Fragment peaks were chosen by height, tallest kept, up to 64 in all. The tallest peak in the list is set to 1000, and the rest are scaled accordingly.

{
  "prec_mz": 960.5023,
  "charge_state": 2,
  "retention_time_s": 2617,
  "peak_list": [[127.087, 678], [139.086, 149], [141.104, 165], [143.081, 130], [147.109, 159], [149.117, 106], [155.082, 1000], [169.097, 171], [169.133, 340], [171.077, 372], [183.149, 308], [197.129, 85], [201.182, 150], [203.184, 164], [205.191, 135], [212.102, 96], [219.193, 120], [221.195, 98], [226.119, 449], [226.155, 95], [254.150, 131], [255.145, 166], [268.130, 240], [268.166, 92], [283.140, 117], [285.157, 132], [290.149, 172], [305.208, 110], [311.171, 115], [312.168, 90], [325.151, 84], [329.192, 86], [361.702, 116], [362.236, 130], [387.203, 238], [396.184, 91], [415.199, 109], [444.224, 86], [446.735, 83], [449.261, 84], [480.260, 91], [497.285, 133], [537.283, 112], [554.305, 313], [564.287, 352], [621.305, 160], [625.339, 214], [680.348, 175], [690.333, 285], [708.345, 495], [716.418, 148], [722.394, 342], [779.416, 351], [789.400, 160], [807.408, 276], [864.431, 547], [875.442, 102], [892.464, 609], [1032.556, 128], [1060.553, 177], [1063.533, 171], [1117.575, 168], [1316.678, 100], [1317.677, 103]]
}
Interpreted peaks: int. GPA (226.119) | int. GPV (254.150) | y2-NH3 (255.145) | int. P[+15.9949]GP (268.130) | int. LGP (268.166) | int. GPAG (283.140) | int. GPVG (311.171) | y3-NH3 (312.168) | y3 (329.192) | b1 (362.236) | y10 2+ (446.735) | y5-NH3 (480.260) | y5 (497.285) | y6-NH3 (537.283) | y6 (554.305) | y7 (625.339) | y8 (722.394) | y9 (779.416) | y10-NH3 (875.442) | y10 (892.464) | y12 (1063.533) | y15 (1316.678) | y15 M+1 (1317.677)
First choice: [+304.2054]-GELGPVGNP[+15.9949]GPAGPAGPR - high, 90%
Monoisotopic mass: 1919.0168 Da
Error: -13.9 ppm
Matched intensity: 33%
Backbone bonds with an ion: 10 of 17
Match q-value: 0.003
Observed mass: 1918.990 Da

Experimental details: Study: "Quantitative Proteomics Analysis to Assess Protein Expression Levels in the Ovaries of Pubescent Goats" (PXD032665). The material is from Capra hircus. Recorded for this sample: strain: Anhui white goat; material: ovary; itraq mix: prepubertal and pubertal ovaries. Protein cleavage by trypsin. Acquired on Q Exactive HF.